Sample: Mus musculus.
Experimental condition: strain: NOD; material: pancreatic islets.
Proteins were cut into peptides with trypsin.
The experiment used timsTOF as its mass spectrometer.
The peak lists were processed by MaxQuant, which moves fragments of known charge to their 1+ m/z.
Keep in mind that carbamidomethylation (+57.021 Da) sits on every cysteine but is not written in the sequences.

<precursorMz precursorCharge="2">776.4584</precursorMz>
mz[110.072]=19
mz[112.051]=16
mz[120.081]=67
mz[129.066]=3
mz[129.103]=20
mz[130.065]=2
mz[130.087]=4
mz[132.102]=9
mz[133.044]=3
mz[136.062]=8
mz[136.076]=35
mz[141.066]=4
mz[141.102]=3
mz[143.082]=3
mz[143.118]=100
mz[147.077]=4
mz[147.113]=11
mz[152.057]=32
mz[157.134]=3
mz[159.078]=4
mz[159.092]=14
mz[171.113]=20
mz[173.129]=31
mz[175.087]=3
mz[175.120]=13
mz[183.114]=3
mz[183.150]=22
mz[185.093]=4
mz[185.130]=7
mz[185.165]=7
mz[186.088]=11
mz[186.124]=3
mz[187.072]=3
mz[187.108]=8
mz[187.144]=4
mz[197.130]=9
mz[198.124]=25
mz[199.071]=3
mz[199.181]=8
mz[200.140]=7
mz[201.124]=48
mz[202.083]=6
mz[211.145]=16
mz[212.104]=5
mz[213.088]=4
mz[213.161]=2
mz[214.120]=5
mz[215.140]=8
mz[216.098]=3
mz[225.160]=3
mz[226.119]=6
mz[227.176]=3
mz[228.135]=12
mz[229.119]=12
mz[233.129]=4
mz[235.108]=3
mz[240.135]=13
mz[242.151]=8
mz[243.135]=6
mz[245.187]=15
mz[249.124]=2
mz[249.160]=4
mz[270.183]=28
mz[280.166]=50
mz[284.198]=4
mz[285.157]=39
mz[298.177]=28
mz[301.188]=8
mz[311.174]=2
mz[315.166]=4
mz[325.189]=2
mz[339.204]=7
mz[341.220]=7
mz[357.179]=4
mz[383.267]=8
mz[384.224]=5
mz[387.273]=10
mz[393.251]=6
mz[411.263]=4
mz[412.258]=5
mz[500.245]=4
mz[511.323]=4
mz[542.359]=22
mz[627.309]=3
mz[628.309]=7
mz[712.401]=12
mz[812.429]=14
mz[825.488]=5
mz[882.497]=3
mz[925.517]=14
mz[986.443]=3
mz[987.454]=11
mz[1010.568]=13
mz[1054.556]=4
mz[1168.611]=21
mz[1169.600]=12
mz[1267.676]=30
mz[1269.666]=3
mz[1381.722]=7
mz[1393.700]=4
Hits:
1) VAVLGASGGIGQPLSLL (0.95)
Elemental formula: C70H122N18O21
Calculated monoisotopic mass: 1550.9032 Da
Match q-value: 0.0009
Protein match: Malate dehydrogenase, mitochondrial (Mdh2, P08249)
Protein positions: 27-43
Observed mass: 1550.902 Da
Termini: one end was not made by the enzyme
Peak identities:
| m/z | ion |
|---|---|
| 132.10 | y1 |
| 143.12 | a2 |
| 171.11 | b2 |
| 202.08 | int(SGG) |
| 216.10 | int(GAS) |
| 227.18 | y2-H2O |
| 228.14 | int(GGI) |
| 242.15 | int(LGA) |
| 245.19 | y2 |
| 270.18 | b3 |
| 280.17 | int(PLS-H2O) |
| 284.20 | int(AVL) |
| 285.16 | int(GGIG) |
| 298.18 | int(PLS) |
| 315.17 | int(SGGI) |
| 339.20 | int(QPL) |
| 341.22 | int(AVLG) |
| 383.27 | b4 |
| 411.26 | int(PLSL) |
| 511.32 | b6 |
| 542.36 | y5 |
| 712.40 | b9 |
| 825.49 | b10 |
| 1010.57 | b12 |